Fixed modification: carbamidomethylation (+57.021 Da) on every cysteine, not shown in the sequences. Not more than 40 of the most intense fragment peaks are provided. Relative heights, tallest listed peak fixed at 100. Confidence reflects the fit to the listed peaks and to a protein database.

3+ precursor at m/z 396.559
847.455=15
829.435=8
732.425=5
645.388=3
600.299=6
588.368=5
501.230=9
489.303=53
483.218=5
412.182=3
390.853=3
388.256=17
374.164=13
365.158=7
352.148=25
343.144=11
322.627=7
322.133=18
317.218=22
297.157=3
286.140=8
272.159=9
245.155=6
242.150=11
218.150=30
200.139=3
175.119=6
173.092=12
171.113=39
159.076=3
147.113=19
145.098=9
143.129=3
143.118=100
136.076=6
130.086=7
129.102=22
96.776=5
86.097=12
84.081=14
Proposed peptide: AVAVDSGVTAVAK, 0.99
Modified residues: none
Bond coverage: 11 of 12
From protein: DNA-directed RNA polymerase subunit beta (rpoB, P0A8V4)
Measured neutral mass: 1186.655 Da
Residues the ladder does not order: A1-V2
Peaks accounted for:
ion	m/z
y1	147.11
y2	218.15
y3	317.22
y4	388.26
y5	489.30
y5 2+	245.16
y6	588.37
y7	645.39
y8	732.43
y9	847.46
b2	171.11
b3	242.15
b7	600.30
y1-H2O	129.10
y1-NH3	130.09
y2-H2O	200.14
y9-H2O	829.44
a2	143.12
int TA-CO	145.10
int TA	173.09
int VTA	272.16
int AVD	286.14
immonium K-NH3	84.08

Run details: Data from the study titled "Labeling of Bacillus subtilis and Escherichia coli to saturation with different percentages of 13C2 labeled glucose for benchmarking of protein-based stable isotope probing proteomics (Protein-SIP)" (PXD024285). Species listed for the study: Escherichia coli and Bacillus subtilis subsp. subtilis 6051-HGW. Proteins were subjected to digestion with trypsin. Recorded with HCD fragmentation (instrument: Q Exactive Plus).